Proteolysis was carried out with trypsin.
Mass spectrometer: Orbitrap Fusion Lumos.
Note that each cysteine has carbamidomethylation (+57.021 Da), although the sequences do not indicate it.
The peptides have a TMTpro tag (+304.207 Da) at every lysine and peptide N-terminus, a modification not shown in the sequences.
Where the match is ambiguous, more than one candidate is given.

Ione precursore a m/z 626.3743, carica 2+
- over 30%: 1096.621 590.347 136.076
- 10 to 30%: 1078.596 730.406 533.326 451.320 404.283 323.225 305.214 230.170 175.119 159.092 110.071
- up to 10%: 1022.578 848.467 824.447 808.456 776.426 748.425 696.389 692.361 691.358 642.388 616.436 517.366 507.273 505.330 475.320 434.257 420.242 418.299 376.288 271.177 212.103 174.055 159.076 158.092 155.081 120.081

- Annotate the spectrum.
  y1 = 175.12 | y7 = 848.47 | b1 = 404.28 | b2 = 517.37 | b3 = 616.44 | y1-NH3 = 158.09 | a1 = 376.29 | intact tag = 305.21

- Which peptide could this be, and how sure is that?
  * VLVLTSCR, 95%

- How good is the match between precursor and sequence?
  Expected m/z 626.3743; deviation -0.1 ppm.